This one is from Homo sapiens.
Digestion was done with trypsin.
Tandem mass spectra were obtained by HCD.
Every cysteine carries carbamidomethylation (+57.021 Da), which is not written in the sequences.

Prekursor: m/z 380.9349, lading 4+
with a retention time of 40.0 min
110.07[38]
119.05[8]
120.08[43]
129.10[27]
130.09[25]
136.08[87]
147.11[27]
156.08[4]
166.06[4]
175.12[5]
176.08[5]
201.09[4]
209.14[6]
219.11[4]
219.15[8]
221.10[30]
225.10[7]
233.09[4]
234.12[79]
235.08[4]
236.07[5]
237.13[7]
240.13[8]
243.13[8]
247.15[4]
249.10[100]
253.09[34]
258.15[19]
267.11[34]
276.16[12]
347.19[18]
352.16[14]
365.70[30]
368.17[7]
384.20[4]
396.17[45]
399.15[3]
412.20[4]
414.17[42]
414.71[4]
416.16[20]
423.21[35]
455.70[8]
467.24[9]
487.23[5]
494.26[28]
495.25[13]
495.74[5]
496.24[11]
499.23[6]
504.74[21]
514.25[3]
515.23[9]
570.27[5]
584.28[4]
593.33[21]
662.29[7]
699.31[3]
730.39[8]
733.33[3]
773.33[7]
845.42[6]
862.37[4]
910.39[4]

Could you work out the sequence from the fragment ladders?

The precursor sits at m/z 380.9349 with charge 4+, so the neutral mass is 1519.710 Da.

y ions in order from the C-terminus, measured from water plus a proton (19.018):
y1 147.11: +128.09 = K
y2 276.16: +129.05 = E
y3 347.19: +71.03 = A
y4 494.26: +147.07 = F
y5 593.33: +99.07 = V
y6 730.39: +137.06 = H
y7 845.42: +115.03 = D
MH+ minus the last y ion: 675.30 = a gap, not read here

b ions: N-terminus first, starting mass one proton (1.007):
b2 267.11: +266.10 = possibly E + H (order not shown)
b3 414.17: +147.06 = F

Across the two ladders, b 414.17 to the complement of y 845.42: 262.14 = possibly V + Y (order not shown)

These singly charged ions give only part of the sequence: (266.10 Da)F(262.14 Da)DHVFAEK.

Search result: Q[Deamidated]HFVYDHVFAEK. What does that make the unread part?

Q[Deamidated]H weighs 266.102, for the gap of 266.10.
VY weighs 262.132, for the gap of 262.14.
Total: 1519.710 Da calculated, 1519.710 Da from the precursor.

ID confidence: 99%
Peak identities: y(1) = 147.11, y(2) = 276.16, y(3) = 347.19, y(4) = 494.26, y(5) = 593.33, y(6) = 730.39, y(6)++ = 365.70, y(7) = 845.42, y(7)++ = 423.21, y(8)++ = 504.74, b(2) = 267.11, b(3) = 414.17, y(1)-H2O = 129.10, y(1)-NH3 = 130.09, y(2)-H2O = 258.15, y(8)-H2O++ = 495.74, b(2)-H2O = 249.10, b(6)-H2O = 773.33, b(7)-H2O = 910.39, b(7)-H2O++ = 455.70, internal AE = 201.09, internal HV-CO = 209.14, internal FA = 219.11, internal FV-CO = 219.15, internal DH-CO = 225.10, internal HV = 237.13, internal FV = 247.15, internal DH = 253.09, internal DHV = 352.16, internal HFV = 384.20, internal YDH = 416.16, internal DHVF = 499.23, internal VYDH = 515.23, immonium H = 110.07, immonium F = 120.08, immonium Y = 136.08